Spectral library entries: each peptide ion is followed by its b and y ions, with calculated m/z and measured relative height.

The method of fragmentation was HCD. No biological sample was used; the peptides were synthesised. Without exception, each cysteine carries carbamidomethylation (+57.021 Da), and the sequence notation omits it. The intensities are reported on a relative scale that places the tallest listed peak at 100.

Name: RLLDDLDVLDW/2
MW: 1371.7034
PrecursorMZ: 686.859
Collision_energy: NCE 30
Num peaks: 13
205.10 76 y1+
320.12 90 y2+
383.28 4 b3+
421.22 8 b7++
433.21 7 y3+
470.76 4 b8++
498.30 12 b4+
613.33 21 b5+
726.41 9 b6+
841.44 100 b7+
940.51 87 b8+
1053.59 70 b9+
1168.62 81 b10+

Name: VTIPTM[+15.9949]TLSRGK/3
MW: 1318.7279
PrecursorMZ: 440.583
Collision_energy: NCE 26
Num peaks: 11
201.12 11 b2+
404.72 1 y7++
447.27 3 y4+
455.24 4 y8++
503.77 100 y9++
560.31 40 y10++
610.84 15 y11++
661.40 4 y6+
808.43 2 y7+
909.48 2 y8+
1006.53 3 y9+

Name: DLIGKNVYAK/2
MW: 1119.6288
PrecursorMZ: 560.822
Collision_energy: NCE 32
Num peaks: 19
147.11 27 y1+
218.15 24 y2+
229.12 70 b2+
342.20 8 b3+
361.71 4 y6++
381.21 17 y3+
390.22 14 y7++
446.77 70 y8++
480.28 6 y4+
503.31 14 y9++
527.32 2 b5+
594.32 18 y5+
641.36 5 b6+
722.42 12 y6+
740.43 12 b7+
779.44 100 y7+
892.53 38 y8+
903.49 5 b8+
974.53 3 b9+

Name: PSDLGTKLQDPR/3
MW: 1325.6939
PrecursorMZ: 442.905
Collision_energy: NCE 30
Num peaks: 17
175.12 7 y1+
185.09 2 b2+
258.13 1 y4++
272.17 100 y2+
300.12 3 b3+
314.67 1 y5++
378.72 3 y6++
387.20 4 y3+
413.20 2 b4+
457.76 3 y8++
470.22 2 b5+
515.26 21 y4+
571.27 1 b6+
628.34 8 y5+
699.37 21 b7+
756.44 2 y6+
812.45 3 b8+

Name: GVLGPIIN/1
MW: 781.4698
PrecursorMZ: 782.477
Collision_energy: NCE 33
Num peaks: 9
157.10 20 b2+
246.14 41 y2+
270.18 47 b3+
327.20 42 b4+
424.26 48 b5+
456.28 100 y4+
537.34 95 b6+
626.39 20 y6+
650.42 47 b7+